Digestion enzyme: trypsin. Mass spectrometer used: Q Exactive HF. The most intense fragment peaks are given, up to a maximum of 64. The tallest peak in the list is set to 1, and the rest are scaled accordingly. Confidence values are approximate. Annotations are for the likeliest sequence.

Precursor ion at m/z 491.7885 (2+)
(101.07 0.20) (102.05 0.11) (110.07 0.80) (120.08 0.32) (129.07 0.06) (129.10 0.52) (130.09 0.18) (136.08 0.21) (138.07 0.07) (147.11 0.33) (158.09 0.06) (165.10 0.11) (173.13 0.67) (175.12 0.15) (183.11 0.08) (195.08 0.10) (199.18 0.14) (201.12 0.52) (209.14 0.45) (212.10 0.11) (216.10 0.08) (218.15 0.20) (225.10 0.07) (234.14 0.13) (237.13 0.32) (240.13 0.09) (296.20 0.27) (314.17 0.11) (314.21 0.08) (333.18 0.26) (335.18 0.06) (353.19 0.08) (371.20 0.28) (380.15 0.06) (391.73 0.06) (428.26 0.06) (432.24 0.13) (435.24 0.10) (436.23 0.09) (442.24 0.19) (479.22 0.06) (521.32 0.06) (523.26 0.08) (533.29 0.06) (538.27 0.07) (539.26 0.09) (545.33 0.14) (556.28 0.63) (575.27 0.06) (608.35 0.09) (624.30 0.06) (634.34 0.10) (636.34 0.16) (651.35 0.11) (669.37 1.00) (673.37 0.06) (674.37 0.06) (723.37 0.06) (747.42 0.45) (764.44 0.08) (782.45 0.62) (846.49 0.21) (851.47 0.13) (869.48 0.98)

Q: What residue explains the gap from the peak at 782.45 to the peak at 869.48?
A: The gap equals 87.03 and corresponds to serine (S), which has a residue mass of 87.03.

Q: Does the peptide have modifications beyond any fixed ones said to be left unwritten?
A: No modifications to list.

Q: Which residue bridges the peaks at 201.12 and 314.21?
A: The gap equals 113.09 and corresponds to leucine or isoleucine (L/I), which has a residue mass of 113.08.

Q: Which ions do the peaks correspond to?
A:
imm. H 110.07
y1-H2O 129.10
y1-NH3 130.09
y1 147.11
a2 173.13
b2-H2O 183.11
b2 201.12
int HS 225.10
y2 234.14
b3-H2O 296.20
b3 314.21
y6 2+ 335.18
y3-H2O 353.19
y3 371.20
y7 2+ 391.73
y8 2+ 435.24
int INAH 436.23
y4 442.24
y5-H2O 538.27
y5-NH3 539.26
y5 556.28
y6-H2O 651.35
y6 669.37
y7-H2O 764.44
y7 782.45
y8-H2O 851.47
y8 869.48

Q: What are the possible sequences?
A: ISIINAHSK
Confidence: 0.99
Further peaks fit a co-eluting peptide: HVLTSLGEK, 2+, precursor 492.28. Ions: b2 237.13, y3 333.18, y5 533.29, y6 634.34, y7 747.42, y8 846.49